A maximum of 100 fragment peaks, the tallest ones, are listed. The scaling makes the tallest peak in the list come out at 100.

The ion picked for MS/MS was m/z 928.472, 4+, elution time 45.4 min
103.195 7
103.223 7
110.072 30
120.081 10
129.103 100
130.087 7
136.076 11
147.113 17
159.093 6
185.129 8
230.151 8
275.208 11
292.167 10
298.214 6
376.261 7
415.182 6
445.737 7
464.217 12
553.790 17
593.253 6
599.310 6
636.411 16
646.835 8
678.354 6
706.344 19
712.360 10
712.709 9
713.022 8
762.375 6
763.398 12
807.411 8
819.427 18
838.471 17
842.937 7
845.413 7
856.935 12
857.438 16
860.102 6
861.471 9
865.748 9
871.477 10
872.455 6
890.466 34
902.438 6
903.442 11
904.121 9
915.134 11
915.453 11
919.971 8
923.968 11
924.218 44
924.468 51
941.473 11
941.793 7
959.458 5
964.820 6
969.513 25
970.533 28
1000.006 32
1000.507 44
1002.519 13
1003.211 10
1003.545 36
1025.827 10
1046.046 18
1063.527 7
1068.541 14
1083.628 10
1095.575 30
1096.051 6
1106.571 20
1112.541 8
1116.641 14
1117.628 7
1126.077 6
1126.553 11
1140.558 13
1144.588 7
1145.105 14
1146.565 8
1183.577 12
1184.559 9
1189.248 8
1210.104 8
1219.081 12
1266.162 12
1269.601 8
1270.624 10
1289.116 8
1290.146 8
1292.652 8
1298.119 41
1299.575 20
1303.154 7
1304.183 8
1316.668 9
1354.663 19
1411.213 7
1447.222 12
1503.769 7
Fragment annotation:
mz,ion
147.113,y1 +K
275.208,y2 +K
376.261,y3 +T
636.411,y5 +LF
838.471,y7 +SD
969.513,y8 +M
1106.571,y9 +H
553.790,y9++
1292.652,y10 +W
646.835,y10++
712.360,y11++ +M
845.413,y13++ +HE
1000.006,y16++ +PVL
1068.541,y17++ +H
1183.577,y19++ +DD
1219.081,y20++ +A
1269.601,y21++ +T
1298.119,y22++ +G
865.748,y22+++
1354.663,y23++ +L
903.442,y23+++
1411.213,y24++ +L
964.820,y25+++ +A
1002.519,y26+++ +L
1140.558,y30+++
292.167,b2 +KY
464.217,b4 +GD
593.253,b5 +E
706.344,b6 +I
819.427,b7 +L
890.466,b8 +A
445.737,b8++
1003.545,b9 +L
1116.641,b10 +L
856.935,b16++
1144.588,b21++
763.398,b21+++
1210.104,b22++ +M
1303.154,b23++ +W
1025.827,b27+++
1063.527,b28+++ +L
1112.541,b29+++ +F
129.103,y1-H2O
130.087,y1-NH3
1289.116,y22-H2O++
872.455,b8-H2O
678.354,a6
923.968,prec-H2O++++
924.218,prec-NH3++++
185.129,int LA
230.151,int TK
298.214,int ILA
415.182,int GDEI
110.072,imm. H
120.081,imm. F
136.076,imm. Y
159.093,imm. W
857.438,b16++ isotope
924.468,prec-NH3++++ isotope
1000.507,y16++ isotope
Possible peptides: {"KYGDEILALLGTADDHPVLHEMWHMSDLFTKK": "99%"}
Cleavages seen: 24 of 31; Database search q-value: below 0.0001; Observed mass: 3709.859 Da; Residues the ladder does not order: K1-Y2, G3-D4, P17-L19, H20-E21, S26-D27

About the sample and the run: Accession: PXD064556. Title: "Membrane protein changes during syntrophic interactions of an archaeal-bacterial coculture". The study covers Nitratidesulfovibrio vulgaris str. Hildenborough and Methanococcus maripaludis S2. Sample conditions: material: whole cells; medium: CCMA medium, anaerobic, 37 °C; time: stationary phase. Digestion of the proteins employed trypsin. Instrument = Orbitrap Exploris 480; fragmentation = HCD.